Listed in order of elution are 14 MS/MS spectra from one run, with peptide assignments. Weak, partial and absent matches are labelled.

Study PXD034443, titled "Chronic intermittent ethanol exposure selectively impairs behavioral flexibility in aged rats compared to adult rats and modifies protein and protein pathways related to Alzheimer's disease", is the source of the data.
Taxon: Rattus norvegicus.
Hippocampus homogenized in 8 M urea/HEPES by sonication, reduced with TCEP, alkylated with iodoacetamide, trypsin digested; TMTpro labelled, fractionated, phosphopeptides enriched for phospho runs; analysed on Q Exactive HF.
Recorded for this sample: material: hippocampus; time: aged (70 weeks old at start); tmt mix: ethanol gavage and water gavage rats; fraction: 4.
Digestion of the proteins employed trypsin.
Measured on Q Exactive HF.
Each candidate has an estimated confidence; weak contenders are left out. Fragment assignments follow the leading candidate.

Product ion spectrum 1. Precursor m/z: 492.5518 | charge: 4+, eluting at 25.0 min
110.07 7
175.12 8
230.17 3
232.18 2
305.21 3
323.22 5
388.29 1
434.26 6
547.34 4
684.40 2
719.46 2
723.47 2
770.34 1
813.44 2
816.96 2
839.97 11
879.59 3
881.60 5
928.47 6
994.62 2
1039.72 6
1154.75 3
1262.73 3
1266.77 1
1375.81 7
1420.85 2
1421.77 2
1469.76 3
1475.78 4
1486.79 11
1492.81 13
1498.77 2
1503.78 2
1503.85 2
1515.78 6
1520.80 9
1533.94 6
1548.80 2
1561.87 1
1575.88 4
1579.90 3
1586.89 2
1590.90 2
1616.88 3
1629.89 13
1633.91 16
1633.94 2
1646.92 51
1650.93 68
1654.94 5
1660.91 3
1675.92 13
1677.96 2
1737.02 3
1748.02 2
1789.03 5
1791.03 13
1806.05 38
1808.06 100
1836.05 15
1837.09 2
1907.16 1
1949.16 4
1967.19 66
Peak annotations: y1 +R (175.12), y3 +K[TMTpro]K[TMTpro] (1039.72), y4 +D (1154.75), y6 +HE (1420.85), y7 +L (1533.94), b1 +[TMTpro]-E (434.26), b2 +L (547.34), b3 +H (684.40), b4 +E (813.44), b5 +D (928.47), y5-17 (1266.77), p (1967.19), immonium H (110.07), whole tag (305.21)
Peptide candidates:
1) [TMTpro]-ELHEDK[TMTpro]K[TMTpro]R | fairly confident, 90%
Theoretical neutral mass: 1966.1781 Da | Bonds covered: 6 of 7 | Precursor neutral mass: 1966.178 Da | Order taken from the database: none

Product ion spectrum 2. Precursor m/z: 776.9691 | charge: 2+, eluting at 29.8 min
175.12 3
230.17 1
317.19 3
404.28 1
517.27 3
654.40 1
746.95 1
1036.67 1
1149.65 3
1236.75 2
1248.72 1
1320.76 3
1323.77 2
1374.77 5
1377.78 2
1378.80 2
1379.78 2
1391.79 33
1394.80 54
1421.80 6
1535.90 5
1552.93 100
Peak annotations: y1 +R (175.12), y3 +AA (317.19), y5 +AE (517.27), y8 +K[TMTpro]AE (1149.65), b1 +[TMTpro]-V (404.28), b4 +K[TMTpro]AE (1036.67), b6 +AE (1236.75), b7^2 +A (654.40), p (1552.93)
Peptide candidates:
1) [TMTpro]-VK[TMTpro]AEAEAAR | fairly confident, 90%
Theoretical neutral mass: 1551.9230 Da | Bonds covered: 5 of 8 | Precursor neutral mass: 1551.924 Da | Order taken from the database: K2-E4, A5-E6

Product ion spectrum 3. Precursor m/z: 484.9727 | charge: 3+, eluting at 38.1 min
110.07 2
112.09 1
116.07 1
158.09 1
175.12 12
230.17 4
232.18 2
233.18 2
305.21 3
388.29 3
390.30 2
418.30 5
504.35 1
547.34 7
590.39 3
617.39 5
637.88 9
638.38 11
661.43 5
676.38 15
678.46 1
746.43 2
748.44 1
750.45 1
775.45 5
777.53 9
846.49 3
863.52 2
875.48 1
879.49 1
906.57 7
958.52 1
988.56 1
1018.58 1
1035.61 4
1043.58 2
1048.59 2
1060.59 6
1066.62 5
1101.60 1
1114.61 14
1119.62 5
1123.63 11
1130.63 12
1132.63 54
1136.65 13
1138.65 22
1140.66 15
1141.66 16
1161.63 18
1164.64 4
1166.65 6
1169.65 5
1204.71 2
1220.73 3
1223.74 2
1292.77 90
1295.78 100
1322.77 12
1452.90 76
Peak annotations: y1 +R (175.12), y3 +AK[TMTpro] (678.46), y4 +V (777.53), y5 +E (906.57), y6 +E (1035.61), b1 +[TMTpro]-L (418.30), b2 +E (547.34), b3 +E (676.38), b4 +V (775.45), b5 +A (846.49), y1-17 (158.09), y2-17 (590.39), y3-17 (661.43), y6-17 (1018.58), a1 (390.30), p (1452.90), immonium R-17 (112.09), whole tag (305.21)
Peptide candidates:
1) [TMTpro]-LEEVAK[TMTpro]R | fairly confident, 90%
Theoretical neutral mass: 1451.8957 Da | Bonds covered: 6 of 6 | Precursor neutral mass: 1451.896 Da | Order taken from the database: none

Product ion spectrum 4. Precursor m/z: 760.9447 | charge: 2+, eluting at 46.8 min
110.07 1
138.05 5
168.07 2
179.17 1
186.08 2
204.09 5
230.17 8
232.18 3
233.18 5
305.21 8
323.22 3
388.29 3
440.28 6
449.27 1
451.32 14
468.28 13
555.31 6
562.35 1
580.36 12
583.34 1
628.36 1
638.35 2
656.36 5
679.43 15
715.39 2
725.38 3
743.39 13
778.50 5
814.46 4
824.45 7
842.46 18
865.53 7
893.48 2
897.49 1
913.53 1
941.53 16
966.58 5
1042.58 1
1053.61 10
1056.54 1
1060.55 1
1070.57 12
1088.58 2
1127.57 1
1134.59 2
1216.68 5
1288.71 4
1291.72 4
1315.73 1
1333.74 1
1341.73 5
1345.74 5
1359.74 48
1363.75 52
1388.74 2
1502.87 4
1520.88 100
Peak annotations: y1 +K[TMTpro] (451.32), y2 +E (580.36), y3 +V (679.43), y4 +V (778.50), y5 +S (865.53), y6 +T (966.58), y7 +S (1053.61), b1 +[TMTpro]-Y (468.28), b2 +S (555.31), b3 +T (656.36), b4 +S (743.39), b5 +V (842.46), b6 +V (941.53), b7 +E (1070.57), y2-18 (562.35), b3-18 (638.35), b4-18 (725.38), b5-18 (824.45), a1 (440.28), a3 (628.36), a4 (715.39), a5 (814.46), a6 (913.53), a7 (1042.58), p (1520.88), whole tag (305.21)
Peptide candidates:
1) [TMTpro]-YSTSVVEK[TMTpro] | confident, 99%
Theoretical neutral mass: 1519.8743 Da | Bonds covered: 7 of 7 | Precursor neutral mass: 1519.875 Da | Order taken from the database: none

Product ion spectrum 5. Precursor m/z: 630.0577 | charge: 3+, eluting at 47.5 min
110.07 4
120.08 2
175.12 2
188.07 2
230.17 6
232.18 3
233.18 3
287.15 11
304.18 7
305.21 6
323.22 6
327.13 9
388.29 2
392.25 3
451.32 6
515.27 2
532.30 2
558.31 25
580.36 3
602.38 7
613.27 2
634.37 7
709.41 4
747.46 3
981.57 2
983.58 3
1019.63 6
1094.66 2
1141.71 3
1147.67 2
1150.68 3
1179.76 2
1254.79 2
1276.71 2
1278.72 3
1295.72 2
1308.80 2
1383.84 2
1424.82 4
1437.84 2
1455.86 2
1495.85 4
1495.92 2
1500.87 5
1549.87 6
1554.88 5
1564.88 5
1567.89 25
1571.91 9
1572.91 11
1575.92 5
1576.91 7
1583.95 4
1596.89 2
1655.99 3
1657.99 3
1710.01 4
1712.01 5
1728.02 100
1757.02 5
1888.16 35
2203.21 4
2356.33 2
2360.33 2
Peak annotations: y1 +K[TMTpro] (451.32), y2 +E (580.36), y3 +E (709.41), y4 +K[TMTpro] (1141.71), y5 +I (1254.79), y6 +E (1383.84), b1 +[TMTpro]-S (392.25), b3 +LE (634.37), b4 +I (747.46), b5 +K[TMTpro] (1179.76), b6 +E (1308.80), b7 +E (1437.84), p (1888.16), whole tag (305.21)
Peptide candidates:
1) [TMTpro]-SLEIK[TMTpro]EEK[TMTpro] | fairly confident, 90%
Theoretical neutral mass: 1887.1499 Da | Bonds covered: 7 of 7 | Precursor neutral mass: 1887.151 Da | Order taken from the database: none

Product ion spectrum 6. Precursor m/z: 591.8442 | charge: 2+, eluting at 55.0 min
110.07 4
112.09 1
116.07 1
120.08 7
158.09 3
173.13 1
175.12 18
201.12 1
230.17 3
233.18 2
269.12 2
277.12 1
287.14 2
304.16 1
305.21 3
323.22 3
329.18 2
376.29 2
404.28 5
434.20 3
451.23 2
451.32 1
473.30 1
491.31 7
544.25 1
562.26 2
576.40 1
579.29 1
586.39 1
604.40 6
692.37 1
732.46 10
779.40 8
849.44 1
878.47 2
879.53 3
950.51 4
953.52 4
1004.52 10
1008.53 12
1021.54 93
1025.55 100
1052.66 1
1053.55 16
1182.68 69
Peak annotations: y1 +R (175.12), y2 +E (304.16), y3 +F (451.23), y4 +Q (579.29), y5 +I (692.37), y6 +S (779.40), b1 +[TMTpro]-V (404.28), b2 +S (491.31), b3 +I (604.40), b4 +Q (732.46), b5 +F (879.53), y1-17 (158.09), y2-17 (287.14), y3-17 (434.20), y4-17 (562.26), b2-18 (473.30), b3-18 (586.39), a1 (376.29), a3 (576.40), p (1182.68), immonium R-17 (112.09), immonium F (120.08), whole tag (305.21)
Peptide candidates:
1) [TMTpro]-VSIQFER | confident, 99%
Theoretical neutral mass: 1181.6729 Da | Bonds covered: 6 of 6 | Precursor neutral mass: 1181.674 Da | Order taken from the database: none

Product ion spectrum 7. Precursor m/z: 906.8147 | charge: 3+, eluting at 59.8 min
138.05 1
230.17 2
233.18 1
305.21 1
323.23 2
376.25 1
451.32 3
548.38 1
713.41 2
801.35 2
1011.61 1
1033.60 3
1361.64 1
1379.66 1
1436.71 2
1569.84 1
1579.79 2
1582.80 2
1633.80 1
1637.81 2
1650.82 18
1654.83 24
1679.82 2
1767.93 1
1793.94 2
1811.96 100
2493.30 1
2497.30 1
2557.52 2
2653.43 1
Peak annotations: y1 +K[TMTpro] (451.32), y3 +FD (713.41), b10-18 (1582.80), whole tag (305.21)
Peptide candidates:
1) [TMTpro]-K[TMTpro]M[Oxidation]GAPESGM[Oxidation]AEYLFDK[TMTpro] | tentative, 60%
Precursor neutral mass: 2717.422 Da

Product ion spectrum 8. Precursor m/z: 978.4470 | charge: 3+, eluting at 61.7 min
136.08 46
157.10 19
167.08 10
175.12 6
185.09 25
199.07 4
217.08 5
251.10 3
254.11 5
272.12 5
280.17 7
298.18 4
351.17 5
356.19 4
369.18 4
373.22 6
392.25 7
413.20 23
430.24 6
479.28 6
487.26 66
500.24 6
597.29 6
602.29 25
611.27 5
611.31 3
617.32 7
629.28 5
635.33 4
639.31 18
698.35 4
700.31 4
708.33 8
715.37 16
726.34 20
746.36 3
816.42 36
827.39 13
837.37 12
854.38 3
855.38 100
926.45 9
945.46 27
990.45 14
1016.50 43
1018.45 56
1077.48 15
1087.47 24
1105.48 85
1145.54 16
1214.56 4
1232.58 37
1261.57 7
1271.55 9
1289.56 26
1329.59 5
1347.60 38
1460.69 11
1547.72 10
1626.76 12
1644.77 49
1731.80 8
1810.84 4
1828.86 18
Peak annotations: y1 +R (175.12), y3 +PT (373.22), y4 +G (430.24), y5 +G (487.26), y6 +D (602.29), y7 +L (715.37), y8 +T (816.42), y9 +E (945.46), y10 +A (1016.50), y11 +E (1145.54), y12 +S (1232.58), y13 +D (1347.60), y14 +L (1460.69), y15 +S (1547.72), y16 +P (1644.77), y17 +S (1731.80), y18 +P (1828.86), y24^2 (1271.55), b1 +[TMTpro]-S (392.25), b2 +S (479.28), b3 +C[Carbamidomethyl] (639.31), b4 +S (726.34), b5 +E (855.38), b6 +Y (1018.45), b7 +S (1105.48), b9 +PS (1289.56), y3-17 (356.19), y7-17 (698.35), y12-18 (1214.56), y13-18 (1329.59), y16-18 (1626.76), y18-18 (1810.84), b4-18 (708.33), b5-18 (837.37), b7-18 (1087.47), a3 (611.31), a5 (827.39), a6 (990.45), a7 (1077.48), a9 (1261.57), int(SP-28) (157.10), int(SP-18) (167.08), int(SP) (185.09), int(SE-18) (199.07), int(SE) (217.08), int(YS) (251.10), int(SPS-18) (254.11), int(SPS) (272.12), int(PSL-18) (280.17), int(PSL) (298.18), int(SPSP) (369.18), int(PSLD) (413.20), int(PSLDS) (500.24), int(PSPSLD) (597.29), int(PSLDSE) (629.28), immonium Y (136.08)
Peptide candidates:
1) [TMTpro]-SSC[Carbamidomethyl]SEYSPSPSLDSEAETLDGGPTR | confident, 99%
Theoretical neutral mass: 2932.3205 Da | Bonds covered: 23 of 24 | Precursor neutral mass: 2932.319 Da | Order taken from the database: P23-T24

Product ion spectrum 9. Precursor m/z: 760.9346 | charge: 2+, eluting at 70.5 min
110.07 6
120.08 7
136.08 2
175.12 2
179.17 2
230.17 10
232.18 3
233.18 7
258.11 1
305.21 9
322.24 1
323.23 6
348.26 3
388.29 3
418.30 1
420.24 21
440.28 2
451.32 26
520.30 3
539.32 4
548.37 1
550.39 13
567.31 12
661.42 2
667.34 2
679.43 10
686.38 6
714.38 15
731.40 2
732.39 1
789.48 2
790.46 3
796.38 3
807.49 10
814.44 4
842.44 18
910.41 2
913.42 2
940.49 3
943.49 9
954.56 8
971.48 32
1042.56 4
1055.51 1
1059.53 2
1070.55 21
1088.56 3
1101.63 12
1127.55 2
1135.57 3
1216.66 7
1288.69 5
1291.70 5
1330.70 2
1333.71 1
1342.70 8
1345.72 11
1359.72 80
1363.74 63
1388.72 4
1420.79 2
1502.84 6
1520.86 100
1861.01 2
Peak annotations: y1 +K[TMTpro] (451.32), y2 +V (550.39), y3 +E (679.43), y4 +Q (807.49), y5 +F (954.56), y6 +F (1101.63), b1 +[TMTpro]-D (420.24), b2 +F (567.31), b3 +F (714.38), b4 +Q (842.44), b5 +E (971.48), b6 +V (1070.55), y3-18 (661.42), y4-18 (789.48), y4-17 (790.46), a2 (539.32), a3 (686.38), a4 (814.44), a6 (1042.56), p (1520.86), immonium F (120.08), whole tag (305.21)
Peptide candidates:
1) [TMTpro]-DFFQEVK[TMTpro] | confident, 99%
Theoretical neutral mass: 1519.8532 Da | Bonds covered: 6 of 6 | Precursor neutral mass: 1519.855 Da | Order taken from the database: none

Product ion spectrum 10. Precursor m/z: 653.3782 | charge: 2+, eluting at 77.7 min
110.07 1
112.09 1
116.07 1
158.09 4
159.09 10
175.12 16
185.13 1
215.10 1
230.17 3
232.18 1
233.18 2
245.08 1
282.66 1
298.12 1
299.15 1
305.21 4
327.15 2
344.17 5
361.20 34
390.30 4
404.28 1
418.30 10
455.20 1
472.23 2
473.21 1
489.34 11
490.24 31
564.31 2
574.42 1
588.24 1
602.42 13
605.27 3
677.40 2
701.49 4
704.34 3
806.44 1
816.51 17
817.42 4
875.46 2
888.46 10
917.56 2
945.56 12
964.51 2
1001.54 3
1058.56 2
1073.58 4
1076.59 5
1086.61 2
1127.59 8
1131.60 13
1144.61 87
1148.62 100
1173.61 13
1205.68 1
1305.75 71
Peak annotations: y1 +R (175.12), y2 +W (361.20), y3 +E (490.24), y4 +D (605.27), y5 +V (704.34), y6 +I (817.42), y7 +A (888.46), b1 +[TMTpro]-L (418.30), b2 +A (489.34), b3 +I (602.42), b4 +V (701.49), b5 +D (816.51), b6 +E (945.56), y1-17 (158.09), y2-17 (344.17), y3-18 (472.23), y3-17 (473.21), y4-17 (588.24), a1 (390.30), a3 (574.42), a6 (917.56), p (1305.75), immonium R-17 (112.09), immonium W (159.09), whole tag (305.21)
Peptide candidates:
1) [TMTpro]-LAIVDEWR | confident, 99%
Theoretical neutral mass: 1304.7413 Da | Bonds covered: 7 of 7 | Precursor neutral mass: 1304.742 Da | Order taken from the database: none

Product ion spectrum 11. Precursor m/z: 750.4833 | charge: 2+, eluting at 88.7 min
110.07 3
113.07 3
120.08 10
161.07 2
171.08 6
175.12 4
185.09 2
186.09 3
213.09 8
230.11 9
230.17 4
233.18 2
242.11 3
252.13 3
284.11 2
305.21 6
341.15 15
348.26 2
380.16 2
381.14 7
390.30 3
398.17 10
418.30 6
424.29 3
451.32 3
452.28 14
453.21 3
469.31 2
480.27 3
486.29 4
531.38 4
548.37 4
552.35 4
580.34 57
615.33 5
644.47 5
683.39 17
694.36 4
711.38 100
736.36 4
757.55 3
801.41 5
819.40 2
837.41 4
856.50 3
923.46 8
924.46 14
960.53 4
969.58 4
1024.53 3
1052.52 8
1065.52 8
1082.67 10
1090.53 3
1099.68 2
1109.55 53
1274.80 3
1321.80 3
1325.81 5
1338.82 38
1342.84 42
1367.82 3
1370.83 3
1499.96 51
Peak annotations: y1 +R (175.12), y7 (856.50), y8 +I (969.58), y9 +L (1082.67), b1 +[TMTpro]-I (418.30), b2 +L (531.38), b3 +I (644.47), b4 +L (757.55), b7 +NNN (1099.68), a1 (390.30), p (1499.96), whole tag (305.21)
Peptide candidates:
1) [TMTpro]-ILILNNNLLR | fairly confident, 90%
Theoretical neutral mass: 1498.9520 Da | Bonds covered: 6 of 9 | Precursor neutral mass: 1498.952 Da | Order taken from the database: none

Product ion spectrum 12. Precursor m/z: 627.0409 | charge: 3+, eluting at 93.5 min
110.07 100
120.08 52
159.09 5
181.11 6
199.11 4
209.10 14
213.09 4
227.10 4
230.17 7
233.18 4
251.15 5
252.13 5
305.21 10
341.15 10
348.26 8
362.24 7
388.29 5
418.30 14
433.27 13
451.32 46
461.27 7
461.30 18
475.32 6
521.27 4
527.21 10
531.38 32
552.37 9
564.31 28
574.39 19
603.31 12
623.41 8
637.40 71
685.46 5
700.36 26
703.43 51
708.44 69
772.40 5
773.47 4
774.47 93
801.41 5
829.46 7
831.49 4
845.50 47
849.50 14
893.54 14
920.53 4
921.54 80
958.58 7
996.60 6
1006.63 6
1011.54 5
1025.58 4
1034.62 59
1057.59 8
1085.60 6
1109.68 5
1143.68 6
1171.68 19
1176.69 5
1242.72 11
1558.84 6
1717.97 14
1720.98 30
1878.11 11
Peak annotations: y1 +K[TMTpro] (451.32), y2 +W (637.40), y3 +A (708.44), y4 +H (845.50), y5 +L (958.58), y7 +AF (1176.69), b1 +[TMTpro]-G (362.24), b2 +V (461.30), b3 +I (574.39), b4 +E (703.43), b5 +A (774.47), b6 +F (921.54), b7 +L (1034.62), b8 +H (1171.68), b9 +A (1242.72), a6 (893.54), a7 (1006.63), a8 (1143.68), int(HA-28) (181.11), int(HA) (209.10), int(LH) (251.15), immonium H (110.07), immonium F (120.08), immonium W (159.09), whole tag (305.21)
Peptide candidates:
1) [TMTpro]-GVIEAFLHAWK[TMTpro] | confident, 99%
Theoretical neutral mass: 1878.1013 Da | Bonds covered: 10 of 10 | Precursor neutral mass: 1878.101 Da | Order taken from the database: none

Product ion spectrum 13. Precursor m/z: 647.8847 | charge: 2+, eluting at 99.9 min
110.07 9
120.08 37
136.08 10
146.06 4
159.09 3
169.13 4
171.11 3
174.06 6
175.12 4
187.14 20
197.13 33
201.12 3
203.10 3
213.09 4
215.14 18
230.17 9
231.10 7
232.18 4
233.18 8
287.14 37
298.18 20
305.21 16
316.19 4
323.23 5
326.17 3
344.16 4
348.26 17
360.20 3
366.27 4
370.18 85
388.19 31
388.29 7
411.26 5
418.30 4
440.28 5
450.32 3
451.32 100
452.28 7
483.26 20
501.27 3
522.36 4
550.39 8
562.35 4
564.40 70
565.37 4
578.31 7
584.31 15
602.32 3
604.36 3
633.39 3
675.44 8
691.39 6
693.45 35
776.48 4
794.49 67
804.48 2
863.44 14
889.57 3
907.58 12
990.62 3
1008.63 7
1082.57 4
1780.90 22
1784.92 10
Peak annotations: y1 +K[TMTpro] (451.32), y2 +L (564.40), y3 +E (693.45), y4 +T (794.49), y5 +L (907.58), y6 +T (1008.63), b1 +[Acetyl]-M (174.06), b2 +I (287.14), b3 +T (388.19), b4 +L (501.27), b5 +T (602.32), y3-18 (675.44), y4-18 (776.48), y5-18 (889.57), y6-18 (990.62), b3-18 (370.18), b4-18 (483.26), b5-18 (584.31), a1 (146.06), a3 (360.20), int(IT-28) (187.14), int(IT-18) (197.13), int(TE-28) (203.10), int(TE-18) (213.09), int(IT) (215.14), int(TE) (231.10), int(TLT-18) (298.18), int(TLT) (316.19), whole tag (305.21)
Peptide candidates:
1) [Acetyl]-MITLTELK[TMTpro] | confident, 99%
Theoretical neutral mass: 1293.7539 Da | Bonds covered: 7 of 7 | Precursor neutral mass: 1293.755 Da | Order taken from the database: none

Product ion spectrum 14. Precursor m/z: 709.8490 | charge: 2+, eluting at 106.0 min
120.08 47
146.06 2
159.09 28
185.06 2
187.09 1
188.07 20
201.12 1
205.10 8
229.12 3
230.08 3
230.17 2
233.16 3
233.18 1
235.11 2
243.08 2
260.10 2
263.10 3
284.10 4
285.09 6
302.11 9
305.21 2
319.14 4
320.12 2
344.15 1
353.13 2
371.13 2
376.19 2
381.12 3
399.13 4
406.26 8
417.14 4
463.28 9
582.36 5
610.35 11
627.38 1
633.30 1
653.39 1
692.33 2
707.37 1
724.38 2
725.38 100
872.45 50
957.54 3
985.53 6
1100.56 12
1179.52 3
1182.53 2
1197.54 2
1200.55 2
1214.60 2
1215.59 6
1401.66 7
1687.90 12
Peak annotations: y1 +W (205.10), y2 +N (319.14), b1 +[TMTpro]-T (406.26), b2 +G (463.28), b3 +F (610.35), b4 +D (725.38), b5 +F (872.45), b6 +L (985.53), b7 +D (1100.56), b8 +N (1214.60), y1-18 (187.09), y2-17 (302.11), y3-17 (417.14), b4-18 (707.37), a3 (582.36), a6 (957.54), int(LD-28) (201.12), int(LD) (229.12), int(DN) (230.08), int(FD-28) (235.11), int(FD) (263.10), int(GFD) (320.12), int(DFL) (376.19), immonium F (120.08), immonium W (159.09), whole tag (305.21)
Peptide candidates:
1) [TMTpro]-TGFDFLDNW | confident, 99%
Theoretical neutral mass: 1417.6839 Da | Bonds covered: 8 of 8 | Precursor neutral mass: 1417.683 Da | Order taken from the database: none